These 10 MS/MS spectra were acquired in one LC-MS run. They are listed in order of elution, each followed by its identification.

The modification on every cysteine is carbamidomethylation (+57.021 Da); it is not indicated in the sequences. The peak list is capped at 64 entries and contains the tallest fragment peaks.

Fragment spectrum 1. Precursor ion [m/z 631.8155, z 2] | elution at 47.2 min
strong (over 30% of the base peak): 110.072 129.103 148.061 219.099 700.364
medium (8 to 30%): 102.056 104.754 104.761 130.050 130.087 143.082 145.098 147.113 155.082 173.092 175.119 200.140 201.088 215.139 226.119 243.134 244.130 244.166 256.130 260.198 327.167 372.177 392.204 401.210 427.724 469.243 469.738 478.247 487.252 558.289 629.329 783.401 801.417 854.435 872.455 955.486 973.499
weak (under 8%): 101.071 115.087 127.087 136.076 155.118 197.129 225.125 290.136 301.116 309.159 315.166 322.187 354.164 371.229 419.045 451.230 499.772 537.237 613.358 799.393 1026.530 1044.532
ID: KASAEAAATATAAE
Confidence in the match: very strong, 99%
Explained intensity: 65%
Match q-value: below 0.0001
Taxon: Bordetella bronchiseptica
Precursor neutral mass: 1261.616 Da
Interpreted peaks: 148.06 -> y1, 219.10 -> y2, 290.14 -> y3, 200.14 -> b2, 487.25 -> b5, 558.29 -> b6, 629.33 -> b7, 315.17 -> b7++, 700.36 -> b8, 801.42 -> b9, 401.21 -> b9++, 872.46 -> b10, 973.50 -> b11, 1044.53 -> b12, 130.05 -> y1-H2O, 201.09 -> y2-H2O, 469.24 -> b5-H2O, 783.40 -> b9-H2O, 392.20 -> b9-H2O++, 854.44 -> b10-H2O, 427.72 -> b10-H2O++, 955.49 -> b11-H2O, 478.25 -> b11-H2O++, 1026.53 -> b12-H2O, 115.09 -> internal-AA-CO, 143.08 -> internal-AA, 145.10 -> internal-AT-CO, 155.08 -> internal-AT-H2O, 173.09 -> internal-AT, 226.12 -> internal-AAT-H2O, 244.13 -> internal-AAT, 102.06 -> imm. E

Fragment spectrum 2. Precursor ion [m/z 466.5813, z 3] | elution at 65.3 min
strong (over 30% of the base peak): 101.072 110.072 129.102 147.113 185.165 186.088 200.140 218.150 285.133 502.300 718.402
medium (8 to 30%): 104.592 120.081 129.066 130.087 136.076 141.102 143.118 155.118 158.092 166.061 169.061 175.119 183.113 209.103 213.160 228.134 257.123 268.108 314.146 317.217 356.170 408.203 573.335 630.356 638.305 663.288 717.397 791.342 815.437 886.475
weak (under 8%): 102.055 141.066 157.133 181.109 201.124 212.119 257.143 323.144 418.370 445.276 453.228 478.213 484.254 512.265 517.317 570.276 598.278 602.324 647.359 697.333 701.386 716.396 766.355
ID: NIFHAGGAGAGQVAK
Confidence in the match: very strong, 99%
Explained intensity: 64%
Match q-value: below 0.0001
Taxon: Bordetella bronchiseptica
Precursor neutral mass: 1396.722 Da
Interpreted peaks: 147.11 -> y1, 218.15 -> y2, 317.22 -> y3, 445.28 -> y4, 502.30 -> y5, 573.34 -> y6, 630.36 -> y7, 815.44 -> y10, 886.48 -> y11, 228.13 -> b2, 512.27 -> b4, 129.10 -> y1-H2O, 130.09 -> y1-NH3, 201.12 -> y2-NH3, 200.14 -> a2, 129.07 -> internal-AG, 158.09 -> internal-GQ-CO, 181.11 -> internal-HA-CO, 186.09 -> internal-GQ, 209.10 -> internal-HA, 257.12 -> internal-AGQ, 285.13 -> internal-FH, 314.15 -> internal-GAGQ, 323.14 -> internal-HAGG, 356.17 -> internal-FHA, 101.07 -> imm. Q, 110.07 -> imm. H, 120.08 -> imm. F

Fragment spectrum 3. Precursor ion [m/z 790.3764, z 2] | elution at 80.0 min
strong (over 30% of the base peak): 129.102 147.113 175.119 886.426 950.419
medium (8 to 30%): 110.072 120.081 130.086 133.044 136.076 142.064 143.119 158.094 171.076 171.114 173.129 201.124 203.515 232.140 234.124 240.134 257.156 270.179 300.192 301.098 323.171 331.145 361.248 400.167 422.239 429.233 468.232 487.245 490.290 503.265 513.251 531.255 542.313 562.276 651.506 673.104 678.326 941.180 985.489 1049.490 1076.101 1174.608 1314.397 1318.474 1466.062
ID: LGCTVVPM[Oxidation]SGGQTEK
Confidence in the match: strong, 90%
Explained intensity: 50%
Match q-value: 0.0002
Taxon: Bordetella bronchiseptica
Precursor neutral mass: 1578.738 Da
Interpreted peaks: 147.11 -> y1, 562.28 -> y5, 950.42 -> y9, 1049.49 -> y10, 171.11 -> b2, 331.15 -> b3, 531.26 -> b5, 129.10 -> y1-H2O, 130.09 -> y1-NH3, 487.25 -> y4-H2O, 886.43 -> y9-CH4SO, 985.49 -> y10-CH4SO, 513.25 -> b5-H2O, 143.12 -> a2, 503.27 -> a5, 300.19 -> internal-TVV, 133.04 -> imm. C(cam)

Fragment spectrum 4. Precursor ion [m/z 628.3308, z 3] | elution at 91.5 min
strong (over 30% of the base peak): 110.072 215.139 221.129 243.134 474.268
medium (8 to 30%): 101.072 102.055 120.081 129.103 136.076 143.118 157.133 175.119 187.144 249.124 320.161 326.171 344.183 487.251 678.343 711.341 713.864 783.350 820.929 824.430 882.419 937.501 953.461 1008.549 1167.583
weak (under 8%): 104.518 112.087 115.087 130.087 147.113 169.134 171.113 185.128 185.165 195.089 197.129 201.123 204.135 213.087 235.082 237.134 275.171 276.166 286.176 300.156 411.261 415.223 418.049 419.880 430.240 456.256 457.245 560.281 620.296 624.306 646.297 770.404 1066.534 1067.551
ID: LETIAVHGGYRPDPTTR
Confidence in the match: very strong, 99%
Explained intensity: 55%
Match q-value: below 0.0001
Taxon: Bordetella bronchiseptica
Precursor neutral mass: 1881.971 Da
Interpreted peaks: 175.12 -> y1, 276.17 -> y2, 474.27 -> y4, 560.28 -> y10++, 678.34 -> y12++, 713.86 -> y13++, 770.40 -> y14++, 820.93 -> y15++, 243.13 -> b2, 344.18 -> b3, 456.26 -> y4-H2O, 457.25 -> y4-NH3, 824.43 -> y7-H2O, 620.30 -> y11-NH3++, 326.17 -> b3-H2O, 215.14 -> a2, 143.12 -> internal-AV-CO, 157.13 -> internal-IA-CO, 171.11 -> internal-AV, 185.13 -> internal-IA, 195.09 -> internal-HG, 213.09 -> internal-PD, 237.13 -> internal-VH, 286.18 -> internal-TIA, 300.16 -> internal-PTT, 102.06 -> imm. E, 110.07 -> imm. H, 112.09 -> imm. R-NH3, 136.08 -> imm. Y

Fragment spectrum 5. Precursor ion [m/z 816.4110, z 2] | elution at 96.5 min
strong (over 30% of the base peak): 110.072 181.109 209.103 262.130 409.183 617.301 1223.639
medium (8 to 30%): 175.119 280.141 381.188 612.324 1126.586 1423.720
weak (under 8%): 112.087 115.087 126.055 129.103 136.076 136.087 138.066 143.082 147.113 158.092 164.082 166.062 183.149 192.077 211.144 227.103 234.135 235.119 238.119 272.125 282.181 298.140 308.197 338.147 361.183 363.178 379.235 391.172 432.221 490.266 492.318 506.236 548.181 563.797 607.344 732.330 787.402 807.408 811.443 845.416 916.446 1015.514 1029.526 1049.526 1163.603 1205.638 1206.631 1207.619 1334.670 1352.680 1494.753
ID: HAAEPPLALDGQAADR
Confidence in the match: very strong, 99%
Explained intensity: 92%
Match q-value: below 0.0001
Taxon: Bordetella bronchiseptica
Precursor neutral mass: 1630.807 Da
Interpreted peaks: 175.12 -> y1, 361.18 -> y3, 432.22 -> y4, 617.30 -> y6, 732.33 -> y7, 845.42 -> y8, 916.45 -> y9, 1029.53 -> y10, 1126.59 -> y11, 563.80 -> y11++, 1223.64 -> y12, 612.32 -> y12++, 1352.68 -> y13, 1423.72 -> y14, 1494.75 -> y15, 209.10 -> b2, 280.14 -> b3, 409.18 -> b4, 506.24 -> b5, 1015.51 -> b10, 158.09 -> y1-NH3, 1205.64 -> y12-H2O, 1334.67 -> y13-H2O, 262.13 -> b3-H2O, 391.17 -> b4-H2O, 181.11 -> a2, 381.19 -> a4, 807.41 -> parent-H2O++, 115.09 -> internal-AA-CO, 143.08 -> internal-AA, 183.15 -> internal-PL-CO, 211.14 -> internal-PL, 227.10 -> internal-EP, 272.13 -> internal-AAE, 282.18 -> internal-PLA, 298.14 -> internal-AEP, 308.20 -> internal-PPL, 379.24 -> internal-PPLA, 492.32 -> internal-PPLAL, 607.34 -> internal-PPLALD, 110.07 -> imm. H, 112.09 -> imm. R-NH3, 1206.63 -> y12-H2O M+1

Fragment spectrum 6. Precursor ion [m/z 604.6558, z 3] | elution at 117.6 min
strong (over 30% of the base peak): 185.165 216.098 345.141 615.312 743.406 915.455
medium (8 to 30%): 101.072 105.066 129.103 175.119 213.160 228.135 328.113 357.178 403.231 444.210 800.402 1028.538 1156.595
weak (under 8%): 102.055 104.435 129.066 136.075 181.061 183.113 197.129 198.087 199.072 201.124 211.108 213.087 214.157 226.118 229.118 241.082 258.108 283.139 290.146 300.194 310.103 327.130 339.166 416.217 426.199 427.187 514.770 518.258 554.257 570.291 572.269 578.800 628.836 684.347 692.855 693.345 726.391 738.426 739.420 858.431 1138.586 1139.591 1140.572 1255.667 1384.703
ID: LVSQEVQLGDKPDLDR
Confidence in the match: very strong, 99%
Explained intensity: 80%
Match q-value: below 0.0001
Taxon: Bordetella bronchiseptica
Precursor neutral mass: 1810.946 Da
Interpreted peaks: 175.12 -> y1, 290.15 -> y2, 403.23 -> y3, 518.26 -> y4, 615.31 -> y5, 743.41 -> y6, 858.43 -> y7, 915.46 -> y8, 1028.54 -> y9, 514.77 -> y9++, 1156.60 -> y10, 578.80 -> y10++, 1255.67 -> y11, 1384.70 -> y12, 692.86 -> y12++, 800.40 -> y14++, 213.16 -> b2, 300.19 -> b3, 1138.59 -> y10-H2O, 570.29 -> y10-NH3++, 684.35 -> y12-NH3++, 185.17 -> a2, 198.09 -> internal-SQ-H2O, 201.12 -> internal-EV-CO, 211.11 -> internal-EV-H2O, 213.09 -> internal-PD, 216.10 -> internal-SQ, 228.14 -> internal-VQ, 229.12 -> internal-EV, 258.11 -> internal-QE, 327.13 -> internal-SQE-H2O, 339.17 -> internal-QEV-H2O, 345.14 -> internal-SQE, 357.18 -> internal-QEV, 444.21 -> internal-VSQE, 101.07 -> imm. Q, 102.06 -> imm. E

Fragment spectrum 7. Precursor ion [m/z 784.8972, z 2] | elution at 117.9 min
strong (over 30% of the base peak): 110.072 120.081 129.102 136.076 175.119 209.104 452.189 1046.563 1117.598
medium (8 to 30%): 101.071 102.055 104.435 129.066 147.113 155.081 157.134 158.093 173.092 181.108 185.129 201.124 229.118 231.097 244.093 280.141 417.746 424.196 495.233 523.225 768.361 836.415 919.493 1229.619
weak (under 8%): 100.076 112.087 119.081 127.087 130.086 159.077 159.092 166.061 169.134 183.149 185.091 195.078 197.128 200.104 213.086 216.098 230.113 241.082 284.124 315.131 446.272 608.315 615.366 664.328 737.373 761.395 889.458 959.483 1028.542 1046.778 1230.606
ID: DQAHAPIVESFAQR
Confidence in the match: very strong, 99%
Explained intensity: 62%
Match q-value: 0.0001
Taxon: Bordetella bronchiseptica
Precursor neutral mass: 1567.780 Da
Interpreted peaks: 175.12 -> y1, 608.32 -> y5, 836.42 -> y7, 1046.56 -> y9, 1117.60 -> y10, 244.09 -> b2, 315.13 -> b3, 452.19 -> b4, 523.23 -> b5, 158.09 -> y1-NH3, 1028.54 -> y9-H2O, 216.10 -> a2, 424.20 -> a4, 495.23 -> a5, 181.11 -> internal-AH-CO, 200.10 -> internal-QA, 201.12 -> internal-VE-CO, 209.10 -> internal-AH, 229.12 -> internal-VE, 280.14 -> internal-AHA, 101.07 -> imm. Q, 102.06 -> imm. E, 110.07 -> imm. H, 112.09 -> imm. R-NH3, 120.08 -> imm. F

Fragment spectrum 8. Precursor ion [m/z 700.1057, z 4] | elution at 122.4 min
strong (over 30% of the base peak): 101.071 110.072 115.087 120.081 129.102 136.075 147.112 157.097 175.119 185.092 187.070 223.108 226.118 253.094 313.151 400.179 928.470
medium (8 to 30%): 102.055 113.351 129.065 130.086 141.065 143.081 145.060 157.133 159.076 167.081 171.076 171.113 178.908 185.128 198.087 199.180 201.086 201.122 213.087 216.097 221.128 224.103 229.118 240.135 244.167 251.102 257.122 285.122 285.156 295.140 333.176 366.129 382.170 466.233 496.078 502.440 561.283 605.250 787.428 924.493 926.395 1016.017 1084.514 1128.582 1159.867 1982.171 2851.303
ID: AAPSGASPQSEYIQHHLVHLNNIGEK
Confidence in the match: strong, 90%
Explained intensity: 47%
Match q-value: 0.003
Taxon: Bordetella bronchiseptica
Precursor neutral mass: 2796.394 Da
Interpreted peaks: 147.11 -> y1, 333.18 -> y3, 787.43 -> y7, 924.49 -> y8, 1016.02 -> y17++, 1128.58 -> y19++, 143.08 -> b2, 240.14 -> b3, 129.10 -> y1-H2O, 130.09 -> y1-NH3, 928.47 -> b18-H2O++, 115.09 -> a2, 198.09 -> internal-SGA-H2O, 216.10 -> internal-SGA, 285.16 -> internal-NIG, 295.14 -> internal-SPQ-H2O, 313.15 -> internal-SPQ, 400.18 -> internal-SPQS, 101.07 -> imm. Q, 102.06 -> imm. E, 110.07 -> imm. H, 136.08 -> imm. Y

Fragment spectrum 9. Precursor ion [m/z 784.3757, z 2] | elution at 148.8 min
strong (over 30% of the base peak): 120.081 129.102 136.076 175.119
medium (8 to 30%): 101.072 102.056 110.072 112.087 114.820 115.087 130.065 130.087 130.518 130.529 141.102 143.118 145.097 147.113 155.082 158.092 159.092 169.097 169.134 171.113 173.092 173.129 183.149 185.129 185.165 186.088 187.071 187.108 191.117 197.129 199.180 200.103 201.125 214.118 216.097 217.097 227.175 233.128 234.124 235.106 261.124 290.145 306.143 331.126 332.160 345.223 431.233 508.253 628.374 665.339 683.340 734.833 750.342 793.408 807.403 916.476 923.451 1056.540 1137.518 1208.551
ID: VPYASQDAIDFADR
Confidence in the match: very strong, 99%
Explained intensity: 40%
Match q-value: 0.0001
Taxon: Bordetella bronchiseptica
Precursor neutral mass: 1566.737 Da
Interpreted peaks: 175.12 -> y1, 290.15 -> y2, 508.25 -> y4, 807.40 -> y7, 1137.52 -> y10, 1208.55 -> y11, 734.83 -> y13++, 197.13 -> b2, 431.23 -> b4, 158.09 -> y1-NH3, 169.13 -> a2, 331.13 -> internal-SQD, 332.16 -> internal-PYA, 101.07 -> imm. Q, 112.09 -> imm. R-NH3, 120.08 -> imm. F, 136.08 -> imm. Y

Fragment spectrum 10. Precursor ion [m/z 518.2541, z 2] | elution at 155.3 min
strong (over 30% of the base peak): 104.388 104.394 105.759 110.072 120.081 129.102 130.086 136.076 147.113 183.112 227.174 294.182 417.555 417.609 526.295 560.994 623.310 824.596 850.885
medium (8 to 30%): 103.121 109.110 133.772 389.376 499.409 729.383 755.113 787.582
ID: [Gln->pyro-Glu]-QVTTDDVFK
Confidence in the match: strong, 90%
Explained intensity: 36%
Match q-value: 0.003
Taxon: Bordetella bronchiseptica
Precursor neutral mass: 1034.494 Da
Interpreted peaks: 147.11 -> y1, 294.18 -> y2, 623.31 -> y5, 129.10 -> y1-H2O, 130.09 -> y1-NH3, 183.11 -> a2, 120.08 -> imm. F

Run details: The sample was obtained from Bordetella bronchiseptica. Sample details: material: cells; medium: Stainer-Scholte medium. Proteins were proteolysed with trypsin. Data were collected on Q Exactive.